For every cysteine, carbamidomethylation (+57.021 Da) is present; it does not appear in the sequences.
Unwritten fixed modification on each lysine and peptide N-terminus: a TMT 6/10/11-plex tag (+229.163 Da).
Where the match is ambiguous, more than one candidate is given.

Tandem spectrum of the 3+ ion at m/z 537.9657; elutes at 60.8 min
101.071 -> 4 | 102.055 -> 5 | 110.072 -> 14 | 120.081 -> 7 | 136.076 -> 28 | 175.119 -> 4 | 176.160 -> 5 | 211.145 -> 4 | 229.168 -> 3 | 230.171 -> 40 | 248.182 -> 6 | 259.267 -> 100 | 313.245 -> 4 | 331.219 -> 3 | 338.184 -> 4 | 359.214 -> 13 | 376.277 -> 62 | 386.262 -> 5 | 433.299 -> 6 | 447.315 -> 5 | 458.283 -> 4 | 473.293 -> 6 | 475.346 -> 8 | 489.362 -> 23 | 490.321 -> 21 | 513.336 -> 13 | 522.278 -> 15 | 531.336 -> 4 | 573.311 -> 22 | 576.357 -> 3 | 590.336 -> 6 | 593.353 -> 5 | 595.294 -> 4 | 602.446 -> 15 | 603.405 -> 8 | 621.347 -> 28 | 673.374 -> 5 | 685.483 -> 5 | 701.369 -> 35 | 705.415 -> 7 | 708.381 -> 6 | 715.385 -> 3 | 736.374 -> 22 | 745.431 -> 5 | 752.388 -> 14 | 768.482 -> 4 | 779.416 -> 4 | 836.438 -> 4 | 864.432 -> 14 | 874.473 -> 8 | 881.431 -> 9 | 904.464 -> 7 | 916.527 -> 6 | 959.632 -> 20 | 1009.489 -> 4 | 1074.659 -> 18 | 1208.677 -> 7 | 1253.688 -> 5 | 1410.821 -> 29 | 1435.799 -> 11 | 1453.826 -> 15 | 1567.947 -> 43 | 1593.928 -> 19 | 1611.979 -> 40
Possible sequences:
* EYVMEQLNK (confidence 99%)
Modified residues: only the fixed ones | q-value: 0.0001 | Protein's organism: Bacillus subtilis | Precursor neutral mass: 1610.875 Da | Order taken from the database: none
Labelled peaks: y(1) = 376.28 | y(2) = 490.32 | y(3) = 603.41 | y(8) = 1253.69 | b(1) = 359.21 | b(2) = 522.28 | b(3) = 621.35 | b(4) = 752.39 | b(5) = 881.43 | b(6) = 1009.49 | y(2)-NH3 = 473.29 | a(1) = 331.22 | a(3) = 593.35 | immonium Q = 101.07 | immonium E = 102.06 | immonium Y = 136.08 | intact tag = 230.17
Probably mixed in: EVDQYM[Oxidation]LIK (3+, m/z 538.30): b(2) = 458.28 | y(2) = 489.36 | b(3) = 573.31 | y(3) = 602.45 | b(4) = 701.37 | b(5) = 864.43

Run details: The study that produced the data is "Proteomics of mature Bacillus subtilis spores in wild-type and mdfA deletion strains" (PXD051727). The sample analysed here came from Bacillus subtilis PY79. Sample conditions: strain: PY79; material: mature spores; extract: high pH reversed-phase peptide fraction; fraction: 3. The proteins were cleaved with trypsin. Acquisition was done on Orbitrap Fusion.